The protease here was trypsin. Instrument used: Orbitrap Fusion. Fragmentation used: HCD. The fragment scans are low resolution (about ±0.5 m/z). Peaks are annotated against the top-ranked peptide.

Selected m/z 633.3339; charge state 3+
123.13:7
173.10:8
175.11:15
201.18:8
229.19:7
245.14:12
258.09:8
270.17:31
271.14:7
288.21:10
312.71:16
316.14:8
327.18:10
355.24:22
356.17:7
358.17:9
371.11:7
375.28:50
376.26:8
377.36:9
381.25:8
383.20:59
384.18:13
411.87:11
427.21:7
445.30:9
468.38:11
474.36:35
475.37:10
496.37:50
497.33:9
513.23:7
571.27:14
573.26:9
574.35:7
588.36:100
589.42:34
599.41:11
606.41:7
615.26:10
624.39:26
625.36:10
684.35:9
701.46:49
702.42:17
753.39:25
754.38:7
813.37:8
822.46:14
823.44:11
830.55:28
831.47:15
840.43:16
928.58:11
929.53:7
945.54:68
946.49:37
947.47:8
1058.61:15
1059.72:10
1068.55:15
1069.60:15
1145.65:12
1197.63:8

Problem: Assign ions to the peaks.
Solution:
- 175.11: y1
- 270.17: b3
- 288.21: y2
- 355.24: a4
- 358.17: y3-NH3
- 375.28: y3
- 376.26: y3 M+1
- 377.36: b7++
- 383.20: b4
- 384.18: b4 M+1
- 411.87: b8-H2O++
- 468.38: b9-H2O++ or a5
- 474.36: y4
- 475.37: y4 M+1
- 496.37: b5
- 497.33: b5 M+1
- 571.27: y5-NH3
- 573.26: y10++
- 588.36: y5
- 589.42: y5 M+1
- 599.41: b11++
- 606.41: b6-H2O
- 624.39: b6
- 625.36: b6 M+1
- 684.35: y6-NH3
- 701.46: y6
- 702.42: y6 M+1
- 753.39: b7
- 754.38: b7 M+1
- 822.46: b8-H2O
- 830.55: y7
- 831.47: y7 M+1
- 840.43: b8
- 945.54: y8
- 946.49: y8 M+1
- 1058.61: y9
- 1059.72: y9 M+1
- 1068.55: b10
- 1145.65: y10
- 1197.63: b11

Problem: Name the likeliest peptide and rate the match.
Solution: PGDIIQESLDELNVSLR, probability 99%

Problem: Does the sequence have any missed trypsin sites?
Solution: No, none.

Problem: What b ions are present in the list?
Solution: b3, b4, b5, b6, b7, b8, b10 and b11.

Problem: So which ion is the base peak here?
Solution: At m/z 588.36: y5, corresponding to the last 5 residues (NVSLR), charge 1+.

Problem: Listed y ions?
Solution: y1, y2, y3, y4, y5, y6, y7, y8, y9 and y10.